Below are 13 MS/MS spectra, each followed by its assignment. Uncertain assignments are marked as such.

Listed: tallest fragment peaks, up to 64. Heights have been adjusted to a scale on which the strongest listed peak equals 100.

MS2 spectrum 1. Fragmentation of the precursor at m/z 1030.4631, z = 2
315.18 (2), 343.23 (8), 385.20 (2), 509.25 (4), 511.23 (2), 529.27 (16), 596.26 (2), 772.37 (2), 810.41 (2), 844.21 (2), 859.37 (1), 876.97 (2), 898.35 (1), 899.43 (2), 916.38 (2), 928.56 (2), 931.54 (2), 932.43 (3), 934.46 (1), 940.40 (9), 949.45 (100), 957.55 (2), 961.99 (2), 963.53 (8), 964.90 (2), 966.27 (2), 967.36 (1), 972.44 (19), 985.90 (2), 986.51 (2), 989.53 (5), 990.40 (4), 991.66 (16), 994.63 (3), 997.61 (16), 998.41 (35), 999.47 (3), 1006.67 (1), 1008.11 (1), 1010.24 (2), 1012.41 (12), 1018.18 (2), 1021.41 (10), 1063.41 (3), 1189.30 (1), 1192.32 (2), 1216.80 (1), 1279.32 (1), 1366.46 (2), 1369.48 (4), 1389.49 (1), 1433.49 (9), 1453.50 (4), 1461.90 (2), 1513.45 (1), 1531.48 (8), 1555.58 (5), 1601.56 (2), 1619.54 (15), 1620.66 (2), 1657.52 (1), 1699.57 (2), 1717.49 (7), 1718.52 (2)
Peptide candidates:
* (tmt)-LPS(ph)SSSEM(ox)GSQDGSPLR (confidence 90%)
* (tmt)-LPSS(ph)SSEM(ox)GSQDGSPLR (confidence 5%)
The site of the modification is ambiguous.
Peak identities (top candidate): 385.20 [y3] | 529.27 [y5] | 772.37 [y7] | 1063.41 [y10] | 1453.50 [y14] | 1717.49 [y16] | 343.23 [b1] | 997.61 [b7] | 1531.48 [b12] | 1619.54 [y16-H3PO4] | 810.41 [y16-H3PO4^2] | 509.25 [b3-H3PO4] | 596.26 [b4-H3PO4] | 899.43 [b7-H3PO4] | 1433.49 [b12-H3PO4] | 1021.41 [parent-H2O^2] | 1718.52 [y16 M+1]

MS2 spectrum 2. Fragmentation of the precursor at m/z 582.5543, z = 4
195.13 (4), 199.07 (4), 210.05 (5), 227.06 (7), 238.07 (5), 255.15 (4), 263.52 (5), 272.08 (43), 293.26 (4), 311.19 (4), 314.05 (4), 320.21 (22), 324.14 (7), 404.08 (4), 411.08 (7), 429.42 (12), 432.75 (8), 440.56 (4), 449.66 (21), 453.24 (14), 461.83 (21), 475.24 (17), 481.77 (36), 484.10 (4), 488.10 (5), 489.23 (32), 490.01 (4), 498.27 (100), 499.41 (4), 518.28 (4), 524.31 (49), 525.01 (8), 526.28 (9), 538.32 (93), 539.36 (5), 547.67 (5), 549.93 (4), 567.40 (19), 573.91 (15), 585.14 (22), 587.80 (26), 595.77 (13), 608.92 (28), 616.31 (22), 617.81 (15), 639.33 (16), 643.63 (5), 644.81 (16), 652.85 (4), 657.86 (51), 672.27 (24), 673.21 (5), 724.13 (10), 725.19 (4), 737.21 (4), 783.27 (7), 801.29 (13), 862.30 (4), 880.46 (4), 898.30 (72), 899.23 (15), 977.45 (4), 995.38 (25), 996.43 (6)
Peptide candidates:
* (tmt)-RAS(ph)LPAGLVGTPPESPSEPR (confidence 99%)
Peak identities: 272.08 [y2] | 488.10 [y4] | 585.14 [y5] | 672.27 [y6] | 801.29 [y7] | 898.30 [y8] | 449.66 [y8^2] | 995.38 [y9] | 498.27 [y9^2] | 737.21 [b4] | 453.24 [b6^2] | 481.77 [b7^2] | 538.32 [b8^2] | 587.80 [b9^2] | 616.31 [b10^2] | 255.15 [y2-NH3] | 783.27 [y7-H2O] | 526.28 [b3-H3PO4] | 263.52 [b3-H3PO4^2] | 639.33 [b4-H3PO4] | 320.21 [b4-H3PO4^2] | 404.08 [b6-H3PO4^2] | 432.75 [b7-H3PO4^2] | 489.23 [b8-H3PO4^2] | 567.40 [b10-H3PO4^2] | 657.86 [b11-H2O^2] | 617.81 [b11-H3PO4^2 or y12-H2O^2] | 673.21 [y6 M+1] | 899.23 [y8 M+1] | 996.43 [y9 M+1]

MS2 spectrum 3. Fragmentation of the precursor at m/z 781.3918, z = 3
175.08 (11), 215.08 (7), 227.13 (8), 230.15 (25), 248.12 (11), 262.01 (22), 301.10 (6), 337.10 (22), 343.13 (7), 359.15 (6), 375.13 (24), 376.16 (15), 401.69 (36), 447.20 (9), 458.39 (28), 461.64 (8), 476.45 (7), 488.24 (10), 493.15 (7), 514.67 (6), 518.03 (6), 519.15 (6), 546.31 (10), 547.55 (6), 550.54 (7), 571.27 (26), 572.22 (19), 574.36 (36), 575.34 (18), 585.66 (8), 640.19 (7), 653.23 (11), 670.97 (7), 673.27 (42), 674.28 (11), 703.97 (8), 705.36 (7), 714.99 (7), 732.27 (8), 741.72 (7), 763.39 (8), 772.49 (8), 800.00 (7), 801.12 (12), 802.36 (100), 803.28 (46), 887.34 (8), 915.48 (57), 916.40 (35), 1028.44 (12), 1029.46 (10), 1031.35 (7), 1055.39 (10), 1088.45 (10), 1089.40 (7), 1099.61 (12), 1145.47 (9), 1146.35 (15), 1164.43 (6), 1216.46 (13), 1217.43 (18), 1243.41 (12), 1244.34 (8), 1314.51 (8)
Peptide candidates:
* (tmt)-SGSIVELIAGGGSSC(cam)S(ph)PVLSR (confidence 90%)
* (tmt)-SGSIVELIAGGGSS(ph)C(cam)SPVLSR (confidence 10%)
The site of the modification is ambiguous.
Peak identities (top candidate): 175.08 [y1] | 262.01 [y2] | 375.13 [y3] | 571.27 [y5] | 493.15 [y8^2] | 1243.41 [y12] | 1314.51 [y13] | 574.36 [b4] | 673.27 [b5] | 337.10 [b5^2] | 802.36 [b6] | 401.69 [b6^2] | 915.48 [b7] | 458.39 [b7^2] | 1028.44 [b8] | 1099.61 [b9] | 640.19 [y6-H3PO4] | 887.34 [y8-H3PO4] | 1055.39 [y9-NH3] | 1031.35 [y10-H3PO4] | 1088.45 [y11-H3PO4] | 1145.47 [y12-H3PO4] | 1216.46 [y13-H3PO4] | 705.36 [y14-H2O^2] | 546.31 [a4] | 575.34 [b4 M+1] | 674.28 [b5 M+1] | 803.28 [b6 M+1] | 916.40 [b7 M+1] | 1089.40 [y11-H3PO4 M+1] | 1244.34 [y12 M+1]

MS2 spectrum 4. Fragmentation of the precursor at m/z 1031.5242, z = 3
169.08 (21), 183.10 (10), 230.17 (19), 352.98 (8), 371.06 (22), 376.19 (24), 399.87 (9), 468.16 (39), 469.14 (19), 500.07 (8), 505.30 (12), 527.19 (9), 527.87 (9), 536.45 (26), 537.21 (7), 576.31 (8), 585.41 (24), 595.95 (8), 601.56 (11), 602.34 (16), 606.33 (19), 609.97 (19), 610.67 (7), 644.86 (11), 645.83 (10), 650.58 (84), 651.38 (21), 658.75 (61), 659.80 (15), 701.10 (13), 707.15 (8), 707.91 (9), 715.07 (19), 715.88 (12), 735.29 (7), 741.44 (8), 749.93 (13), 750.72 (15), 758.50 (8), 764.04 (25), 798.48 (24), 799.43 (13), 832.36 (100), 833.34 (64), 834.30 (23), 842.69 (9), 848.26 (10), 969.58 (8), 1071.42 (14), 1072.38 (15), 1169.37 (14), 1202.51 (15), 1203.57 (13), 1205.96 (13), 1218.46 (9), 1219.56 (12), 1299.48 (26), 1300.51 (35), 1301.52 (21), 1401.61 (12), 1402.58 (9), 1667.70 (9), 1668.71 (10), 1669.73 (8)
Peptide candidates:
* (tmt)-LTRES(ph)GTDFPIPAVPPGTDPETEK(tmt) (confidence 75%)
* (tmt)-LT(ph)RESGTDFPIPAVPPGTDPETEK(tmt) (confidence 25%)
The site of the modification is ambiguous.
Peak identities (top candidate): 376.19 [y1] | 505.30 [y2] | 606.33 [y3] | 832.36 [y5] | 1202.51 [y9] | 650.58 [y10^2] | 527.87 [b7^2] | 1169.37 [b8] | 585.41 [b8^2] | 707.15 [b10^2] | 764.04 [b11^2] | 399.87 [b5-H3PO4^2] | 468.16 [b6-H2O^2] | 1071.42 [b8-H3PO4] | 536.45 [b8-H3PO4^2] | 576.31 [b8-H2O^2] | 1218.46 [b9-H3PO4] | 609.97 [b9-H3PO4^2] | 715.07 [b11-H3PO4^2] | 658.75 [b9^2 or b10-H3PO4^2] | 848.26 [b13^2 or b14-H3PO4^2] | 1299.48 [y10 or b9-NH3] | 833.34 [y5 M+1] | 1203.57 [y9 M+1]

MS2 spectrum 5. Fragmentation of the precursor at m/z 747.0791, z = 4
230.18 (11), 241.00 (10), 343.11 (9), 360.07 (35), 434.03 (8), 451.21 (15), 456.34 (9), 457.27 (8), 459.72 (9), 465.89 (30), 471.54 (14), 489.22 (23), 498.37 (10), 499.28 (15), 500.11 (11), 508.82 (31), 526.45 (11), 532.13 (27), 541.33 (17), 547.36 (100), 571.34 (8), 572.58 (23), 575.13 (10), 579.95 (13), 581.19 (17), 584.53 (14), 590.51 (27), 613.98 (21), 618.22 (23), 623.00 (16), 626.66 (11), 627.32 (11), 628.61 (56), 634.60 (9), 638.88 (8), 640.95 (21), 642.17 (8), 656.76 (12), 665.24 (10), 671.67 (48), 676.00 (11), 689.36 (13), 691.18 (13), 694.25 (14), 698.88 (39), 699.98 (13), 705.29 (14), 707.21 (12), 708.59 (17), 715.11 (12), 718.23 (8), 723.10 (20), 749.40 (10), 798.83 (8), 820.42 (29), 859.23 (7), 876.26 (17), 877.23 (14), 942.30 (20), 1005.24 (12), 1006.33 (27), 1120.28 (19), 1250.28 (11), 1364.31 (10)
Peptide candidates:
* (tmt)-VTS(ph)FRDLIHDQDEDEEEEEGQR (confidence 70%)
* (tmt)-VT(ph)SFRDLIHDQDEDEEEEEGQR (confidence 25%)
The site of the modification is ambiguous.
Peak identities (top candidate): 360.07 [y3] | 489.22 [y4] | 618.22 [y5] | 876.26 [y7] | 1005.24 [y8] | 1120.28 [y9] | 1364.31 [y11] | 343.11 [y3-NH3] | 859.23 [y7-NH3] | 640.95 [b9-H3PO4^2] | 465.89 [b10-H3PO4^3] | 628.61 [b14-H3PO4^3] | 1006.33 [b15-H3PO4^2] | 671.67 [b15-H3PO4^3] | 499.28 [b3-H3PO4 or b6-H2O^2]

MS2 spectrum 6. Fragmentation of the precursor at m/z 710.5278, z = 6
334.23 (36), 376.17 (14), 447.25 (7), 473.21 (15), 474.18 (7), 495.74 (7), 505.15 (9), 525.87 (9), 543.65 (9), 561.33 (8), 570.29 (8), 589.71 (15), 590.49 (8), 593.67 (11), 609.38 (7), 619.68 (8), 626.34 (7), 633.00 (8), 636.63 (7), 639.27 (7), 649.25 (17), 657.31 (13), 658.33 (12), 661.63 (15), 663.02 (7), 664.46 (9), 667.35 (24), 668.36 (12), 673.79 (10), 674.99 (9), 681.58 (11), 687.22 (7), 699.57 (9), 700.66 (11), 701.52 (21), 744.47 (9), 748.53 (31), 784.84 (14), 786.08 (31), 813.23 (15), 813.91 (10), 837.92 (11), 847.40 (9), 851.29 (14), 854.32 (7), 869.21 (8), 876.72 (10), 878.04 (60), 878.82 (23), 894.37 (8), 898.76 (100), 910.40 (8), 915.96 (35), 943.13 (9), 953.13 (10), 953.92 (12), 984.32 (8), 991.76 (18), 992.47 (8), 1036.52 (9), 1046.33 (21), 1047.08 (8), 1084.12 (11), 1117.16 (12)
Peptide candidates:
* (tmt)-T(ph)PGRPLSSYGM(ox)DSRPPM(ox)AIFELLDYIVNEPPPK(tmt) (confidence 30%)
* (tmt)-TPGRPLSSYGM(ox)DS(ph)RPPM(ox)AIFELLDYIVNEPPPK(tmt) (confidence 25%)
* (tmt)-TPGRPLSS(ph)YGM(ox)DSRPPM(ox)AIFELLDYIVNEPPPK(tmt) (confidence 20%)
* (tmt)-TPGRPLS(ph)SYGM(ox)DSRPPM(ox)AIFELLDYIVNEPPPK(tmt) (confidence 20%)
The site of the modification is ambiguous.
Peak identities (top candidate): 376.17 [y1] | 473.21 [y2] | 570.29 [y3] | 667.35 [y4] | 334.23 [y4^2] | 910.40 [y6] | 813.91 [y12^2] | 837.92 [b13^2] | 748.53 [b18^3] | 786.08 [b19^3] | 878.04 [b21^3] | 649.25 [y4-H2O] | 992.47 [y7-NH3] | 915.96 [b14^2 or b22^3] | 668.36 [y4 M+1]

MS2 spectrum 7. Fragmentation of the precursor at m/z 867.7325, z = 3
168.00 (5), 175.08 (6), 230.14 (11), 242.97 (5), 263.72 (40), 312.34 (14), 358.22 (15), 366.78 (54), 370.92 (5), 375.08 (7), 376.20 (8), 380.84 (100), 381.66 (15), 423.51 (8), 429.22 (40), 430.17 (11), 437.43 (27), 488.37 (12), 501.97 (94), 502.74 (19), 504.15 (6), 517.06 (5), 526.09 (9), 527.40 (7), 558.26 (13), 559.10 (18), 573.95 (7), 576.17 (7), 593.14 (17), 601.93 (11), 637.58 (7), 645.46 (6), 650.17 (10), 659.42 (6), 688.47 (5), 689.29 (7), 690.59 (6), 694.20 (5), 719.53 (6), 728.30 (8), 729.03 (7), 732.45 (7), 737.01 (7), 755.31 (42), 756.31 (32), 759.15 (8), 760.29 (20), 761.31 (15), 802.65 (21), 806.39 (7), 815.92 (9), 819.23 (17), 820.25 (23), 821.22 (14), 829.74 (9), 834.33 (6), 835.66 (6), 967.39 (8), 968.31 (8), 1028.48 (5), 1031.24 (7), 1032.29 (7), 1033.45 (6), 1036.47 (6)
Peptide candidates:
* (tmt)-QAPPHIELSNSS(ph)PDPM(ox)AEAER (confidence 65%)
* (tmt)-QAPPHIELS(ph)NSSPDPM(ox)AEAER (confidence 20%)
* (tmt)-QAPPHIELSNS(ph)SPDPM(ox)AEAER (confidence 15%)
The site of the modification is ambiguous.
Peak identities (top candidate): 175.08 [y1] | 375.08 [y3] | 504.15 [y4] | 819.23 [y7] | 1031.24 [y9] | 358.22 [b1] | 429.22 [b2] | 526.09 [b3] | 263.72 [b3^2] | 760.29 [b5] | 380.84 [b5^2] | 437.43 [b6^2] | 501.97 [b7^2] | 601.93 [b9^2] | 834.33 [b13^2] | 815.92 [y15-H3PO4^2] | 737.01 [b12-H3PO4^2] | 558.26 [b8^2 or y5-NH3] | 430.17 [b2 M+1]

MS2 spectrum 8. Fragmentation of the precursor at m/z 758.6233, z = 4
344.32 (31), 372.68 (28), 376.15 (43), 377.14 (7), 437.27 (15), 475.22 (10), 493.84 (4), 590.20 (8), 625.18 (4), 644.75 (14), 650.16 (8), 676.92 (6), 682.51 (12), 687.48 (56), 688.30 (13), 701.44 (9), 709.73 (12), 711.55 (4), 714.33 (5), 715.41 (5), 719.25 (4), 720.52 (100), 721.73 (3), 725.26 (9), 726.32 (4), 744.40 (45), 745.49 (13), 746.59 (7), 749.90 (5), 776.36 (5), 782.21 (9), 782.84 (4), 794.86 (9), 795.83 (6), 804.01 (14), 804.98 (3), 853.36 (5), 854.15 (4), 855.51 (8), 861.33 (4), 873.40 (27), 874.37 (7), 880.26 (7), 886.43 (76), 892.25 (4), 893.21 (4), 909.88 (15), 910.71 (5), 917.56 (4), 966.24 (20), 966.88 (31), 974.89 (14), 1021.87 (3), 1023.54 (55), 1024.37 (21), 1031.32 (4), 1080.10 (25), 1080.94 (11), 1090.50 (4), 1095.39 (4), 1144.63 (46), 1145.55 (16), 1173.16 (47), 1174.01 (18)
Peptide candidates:
* (tmt)-VEAPSLDVHM(ox)DS(ph)PDINIEGPDVK(tmt) (confidence 80%)
* (tmt)-VEAPS(ph)LDVHM(ox)DSPDINIEGPDVK(tmt) (confidence 20%)
The site of the modification is ambiguous.
Peak identities (top candidate): 376.15 [y1] | 475.22 [y2] | 590.20 [y3] | 687.48 [y4] | 344.32 [y4^2] | 744.40 [y5] | 372.68 [y5^2] | 873.40 [y6] | 437.27 [y6^2] | 493.84 [y7^2] | 720.52 [b11^2] | 804.01 [b12^2] | 909.88 [b14^2] | 966.88 [b15^2] | 1023.54 [b16^2] | 1080.10 [b17^2] | 1144.63 [b18^2] | 1173.16 [b19^2] | 855.51 [y6-H2O] | 794.86 [b12-H2O^2] | 917.56 [b15-H3PO4^2] | 974.89 [b16-H3PO4^2] | 1095.39 [b18-H3PO4^2] | 377.14 [y1 M+1] | 688.30 [y4 M+1] | 745.49 [y5 M+1] | 874.37 [y6 M+1]

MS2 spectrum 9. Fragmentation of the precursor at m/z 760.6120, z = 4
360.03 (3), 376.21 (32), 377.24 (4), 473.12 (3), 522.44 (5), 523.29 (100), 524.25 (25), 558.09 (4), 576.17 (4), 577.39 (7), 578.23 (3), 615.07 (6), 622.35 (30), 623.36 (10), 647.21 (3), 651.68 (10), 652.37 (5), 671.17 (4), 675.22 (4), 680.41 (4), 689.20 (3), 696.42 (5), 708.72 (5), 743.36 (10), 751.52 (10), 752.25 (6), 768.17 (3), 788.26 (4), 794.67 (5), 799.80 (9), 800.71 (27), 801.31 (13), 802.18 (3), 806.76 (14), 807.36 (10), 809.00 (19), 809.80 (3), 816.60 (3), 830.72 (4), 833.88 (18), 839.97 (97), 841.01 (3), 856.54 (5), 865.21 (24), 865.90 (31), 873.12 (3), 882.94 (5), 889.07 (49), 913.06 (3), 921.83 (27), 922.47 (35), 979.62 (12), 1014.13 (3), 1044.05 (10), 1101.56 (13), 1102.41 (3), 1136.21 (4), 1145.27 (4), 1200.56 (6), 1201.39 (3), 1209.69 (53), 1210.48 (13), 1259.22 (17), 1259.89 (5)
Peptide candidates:
* (tmt)-SSRPSM(ox)DS(ph)EGGSLLLDEDSEVFK(tmt) (confidence 50%)
* (tmt)-SS(ph)RPSM(ox)DSEGGSLLLDEDSEVFK(tmt) (confidence 20%)
* (tmt)-SSRPS(ph)M(ox)DSEGGSLLLDEDSEVFK(tmt) (confidence 15%)
* (tmt)-S(ph)SRPSM(ox)DSEGGSLLLDEDSEVFK(tmt) (confidence 15%)
The site of the modification is ambiguous.
Peak identities (top candidate): 523.29 [y2] | 622.35 [y3] | 751.52 [y4] | 651.68 [b9^2] | 680.41 [b10^2] | 708.72 [b11^2] | 752.25 [b12^2] | 809.00 [b13^2] | 865.21 [b14^2] | 921.83 [b15^2] | 979.62 [b16^2] | 1044.05 [b17^2] | 1101.56 [b18^2] | 1209.69 [b20^2] | 1259.22 [b21^2] | 743.36 [b12-H2O^2] | 799.80 [b13-H2O^2] | 816.60 [b14-H3PO4^2] | 873.12 [b15-H3PO4^2] | 376.21 [y1 or a2] | 524.25 [y2 M+1] | 623.36 [y3 M+1]

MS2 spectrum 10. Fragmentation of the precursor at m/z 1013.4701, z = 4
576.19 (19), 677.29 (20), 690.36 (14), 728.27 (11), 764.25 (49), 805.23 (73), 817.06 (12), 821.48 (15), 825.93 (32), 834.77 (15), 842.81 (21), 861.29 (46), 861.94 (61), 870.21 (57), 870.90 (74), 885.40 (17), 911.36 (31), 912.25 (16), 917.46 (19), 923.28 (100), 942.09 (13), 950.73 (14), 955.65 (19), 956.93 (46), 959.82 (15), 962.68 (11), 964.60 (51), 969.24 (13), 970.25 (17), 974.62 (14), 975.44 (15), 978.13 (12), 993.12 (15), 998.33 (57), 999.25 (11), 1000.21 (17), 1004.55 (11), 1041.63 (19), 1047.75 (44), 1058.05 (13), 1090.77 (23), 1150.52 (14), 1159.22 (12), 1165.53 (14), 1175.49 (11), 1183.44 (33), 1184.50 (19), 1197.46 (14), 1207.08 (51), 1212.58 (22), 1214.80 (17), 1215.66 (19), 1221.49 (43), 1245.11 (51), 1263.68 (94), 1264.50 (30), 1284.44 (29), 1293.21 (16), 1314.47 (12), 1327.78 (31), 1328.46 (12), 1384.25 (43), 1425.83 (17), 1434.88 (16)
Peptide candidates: unknown

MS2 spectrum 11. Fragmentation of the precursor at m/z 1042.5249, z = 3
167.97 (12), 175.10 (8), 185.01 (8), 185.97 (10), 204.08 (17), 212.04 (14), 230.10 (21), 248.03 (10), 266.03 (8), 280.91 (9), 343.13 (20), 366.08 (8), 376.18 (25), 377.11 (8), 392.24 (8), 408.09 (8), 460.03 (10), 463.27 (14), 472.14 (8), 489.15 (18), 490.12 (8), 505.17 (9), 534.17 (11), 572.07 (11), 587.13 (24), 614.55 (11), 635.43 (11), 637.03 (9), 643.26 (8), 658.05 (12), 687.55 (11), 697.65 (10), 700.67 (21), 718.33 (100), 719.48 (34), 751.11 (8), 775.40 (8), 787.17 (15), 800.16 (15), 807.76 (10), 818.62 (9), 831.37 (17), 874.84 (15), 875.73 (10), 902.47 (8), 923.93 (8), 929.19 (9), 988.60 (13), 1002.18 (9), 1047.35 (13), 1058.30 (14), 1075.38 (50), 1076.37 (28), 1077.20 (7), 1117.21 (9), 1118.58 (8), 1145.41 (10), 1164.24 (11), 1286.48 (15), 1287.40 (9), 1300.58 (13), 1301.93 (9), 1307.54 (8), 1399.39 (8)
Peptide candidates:
* (tmt)-LEDAESSNPNLQSLLS(ph)TDALPSASK(tmt) (confidence 80%)
* (tmt)-LEDAESSNPNLQSLLST(ph)DALPSASK(tmt) (confidence 10%)
* (tmt)-LEDAESSNPNLQS(ph)LLSTDALPSASK(tmt) (confidence 10%)
The site of the modification is ambiguous.
Peak identities (top candidate): 376.18 [y1] | 463.27 [y2] | 534.17 [y3] | 718.33 [y5] | 831.37 [y6] | 902.47 [y7] | 1118.58 [y9] | 643.26 [y10^2] | 800.16 [y13^2] | 343.13 [b1] | 472.14 [b2] | 587.13 [b3] | 787.17 [b5] | 1075.38 [b8] | 1286.48 [b10] | 807.76 [b13^2] | 1300.58 [y11-H3PO4] | 377.11 [y1 M+1] | 719.48 [y5 M+1] | 1076.37 [b8 M+1] | 1287.40 [b10 M+1]

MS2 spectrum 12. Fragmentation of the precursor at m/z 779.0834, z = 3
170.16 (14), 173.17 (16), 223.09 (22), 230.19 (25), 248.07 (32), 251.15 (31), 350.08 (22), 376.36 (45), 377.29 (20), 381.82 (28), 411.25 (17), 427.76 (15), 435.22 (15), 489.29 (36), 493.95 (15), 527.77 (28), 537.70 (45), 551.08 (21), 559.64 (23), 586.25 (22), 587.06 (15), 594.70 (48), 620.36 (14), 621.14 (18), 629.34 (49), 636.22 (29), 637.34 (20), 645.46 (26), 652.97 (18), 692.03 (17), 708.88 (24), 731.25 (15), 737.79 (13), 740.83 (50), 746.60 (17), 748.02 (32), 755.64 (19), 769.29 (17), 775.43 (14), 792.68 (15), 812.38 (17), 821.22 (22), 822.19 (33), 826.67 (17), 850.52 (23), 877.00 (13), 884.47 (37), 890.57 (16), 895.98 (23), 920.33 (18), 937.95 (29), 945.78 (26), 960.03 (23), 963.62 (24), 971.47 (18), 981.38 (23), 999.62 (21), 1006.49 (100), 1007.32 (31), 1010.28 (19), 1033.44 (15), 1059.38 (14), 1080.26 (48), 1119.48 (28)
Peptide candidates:
* (tmt)-TS(ph)WAGAPVHLGQGQFLK(tmt) (confidence 65%)
* (tmt)-T(ph)SWAGAPVHLGQGQFLK(tmt) (confidence 30%)
The site of the modification is ambiguous.
Peak identities (top candidate): 376.36 [y1] | 489.29 [y2] | 636.22 [y3] | 1006.49 [y7] | 1119.48 [y8] | 629.34 [y9^2] | 527.77 [y13^3] | 826.67 [y14^2] | 812.38 [b5] | 850.52 [b14^2] | 586.25 [b3-H3PO4] | 981.38 [b8-H3PO4] | 708.88 [b12-H3PO4^2] | 971.47 [b16-H2O^2] | 746.60 [parent-H3PO4^3] | 1007.32 [y7 M+1]

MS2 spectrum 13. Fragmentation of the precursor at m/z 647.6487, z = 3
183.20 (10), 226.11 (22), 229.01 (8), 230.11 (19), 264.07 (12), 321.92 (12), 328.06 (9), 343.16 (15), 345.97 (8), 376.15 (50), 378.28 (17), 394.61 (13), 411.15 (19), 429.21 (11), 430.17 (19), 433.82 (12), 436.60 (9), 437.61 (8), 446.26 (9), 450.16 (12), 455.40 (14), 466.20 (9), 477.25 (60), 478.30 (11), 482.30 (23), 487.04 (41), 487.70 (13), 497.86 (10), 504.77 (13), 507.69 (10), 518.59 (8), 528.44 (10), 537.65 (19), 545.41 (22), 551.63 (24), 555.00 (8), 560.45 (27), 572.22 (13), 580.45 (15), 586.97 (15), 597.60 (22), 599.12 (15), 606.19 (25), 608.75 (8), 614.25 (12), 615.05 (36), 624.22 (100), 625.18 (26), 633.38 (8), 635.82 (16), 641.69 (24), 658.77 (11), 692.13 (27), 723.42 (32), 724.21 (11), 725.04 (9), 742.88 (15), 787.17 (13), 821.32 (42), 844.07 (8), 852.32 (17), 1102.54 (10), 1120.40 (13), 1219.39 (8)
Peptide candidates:
* (tmt)-TVDM(ox)ES(ph)TEVFTK(tmt) (confidence 50%)
* (tmt)-TVDM(ox)EST(ph)EVFTK(tmt) (confidence 45%)
The site of the modification is ambiguous.
Peak identities (top candidate): 376.15 [y1] | 477.25 [y2] | 624.22 [y3] | 723.42 [y4] | 852.32 [y5] | 430.17 [b2] | 692.13 [b4] | 821.32 [b5] | 606.19 [y3-H2O] | 1219.39 [b9-H3PO4] | 545.41 [b7^2 or b3] | 1120.40 [y7 or b8-H3PO4] | 615.05 [parent-H3PO4^3] | 641.69 [parent-H2O^3] | 478.30 [y2 M+1]

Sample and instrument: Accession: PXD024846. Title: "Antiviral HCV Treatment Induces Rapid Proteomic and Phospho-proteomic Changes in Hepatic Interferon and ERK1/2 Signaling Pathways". Source species: Homo sapiens. Instrument | Orbitrap Fusion. Low-resolution MS/MS; allow 0.5 m/z on fragment masses.